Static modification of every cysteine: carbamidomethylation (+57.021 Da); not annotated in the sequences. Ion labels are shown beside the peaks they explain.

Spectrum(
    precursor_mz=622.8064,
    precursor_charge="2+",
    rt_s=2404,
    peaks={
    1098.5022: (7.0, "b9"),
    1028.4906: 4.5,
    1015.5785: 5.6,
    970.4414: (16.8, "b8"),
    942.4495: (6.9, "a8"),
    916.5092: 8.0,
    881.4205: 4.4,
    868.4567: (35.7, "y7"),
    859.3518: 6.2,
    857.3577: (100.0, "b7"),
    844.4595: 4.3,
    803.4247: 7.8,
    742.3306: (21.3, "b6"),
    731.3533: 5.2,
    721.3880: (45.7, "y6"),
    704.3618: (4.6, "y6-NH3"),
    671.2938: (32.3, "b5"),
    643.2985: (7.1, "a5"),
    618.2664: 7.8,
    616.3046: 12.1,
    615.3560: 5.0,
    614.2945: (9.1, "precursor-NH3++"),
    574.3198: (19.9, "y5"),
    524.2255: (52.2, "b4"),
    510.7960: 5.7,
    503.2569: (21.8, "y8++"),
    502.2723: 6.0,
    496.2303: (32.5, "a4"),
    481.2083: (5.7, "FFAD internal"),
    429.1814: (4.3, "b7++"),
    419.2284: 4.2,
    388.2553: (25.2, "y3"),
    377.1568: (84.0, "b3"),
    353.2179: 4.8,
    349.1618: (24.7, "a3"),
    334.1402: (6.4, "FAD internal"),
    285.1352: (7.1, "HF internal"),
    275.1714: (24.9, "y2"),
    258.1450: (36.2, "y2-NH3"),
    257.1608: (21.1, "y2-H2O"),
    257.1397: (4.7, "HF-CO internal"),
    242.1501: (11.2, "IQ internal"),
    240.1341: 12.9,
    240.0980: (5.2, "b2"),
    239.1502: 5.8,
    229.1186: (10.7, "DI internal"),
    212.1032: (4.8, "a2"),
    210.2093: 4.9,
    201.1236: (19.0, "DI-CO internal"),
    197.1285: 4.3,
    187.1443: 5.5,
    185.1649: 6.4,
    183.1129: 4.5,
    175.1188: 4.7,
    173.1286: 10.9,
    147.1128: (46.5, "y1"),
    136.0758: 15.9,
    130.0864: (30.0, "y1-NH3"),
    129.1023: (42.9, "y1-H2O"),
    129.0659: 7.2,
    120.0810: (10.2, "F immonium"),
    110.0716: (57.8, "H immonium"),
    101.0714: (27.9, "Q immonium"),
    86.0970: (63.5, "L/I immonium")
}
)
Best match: [Gln->pyro-Glu]-QQHFFADIQK
Confidence in the match: 99%
Error: -0.3 ppm | Intensity explained: 85% | Bonds covered: 8 of 9 | From protein: UDP-glucose 4-epimerase (slr1540, P73424)

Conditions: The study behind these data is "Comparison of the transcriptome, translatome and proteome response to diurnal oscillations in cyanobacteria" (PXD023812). The material is from Synechocystis sp. PCC 6803 substr. GT-I. Recorded for this sample: strain: PCC 6803 substrain GT-I; material: cells; medium: BG-11; setting: turbidostat photobioreactor, artificial day-night light regime, 7% CO2. Proteolysis was carried out with trypsin. Data were collected with HCD fragmentation on Q Exactive HF.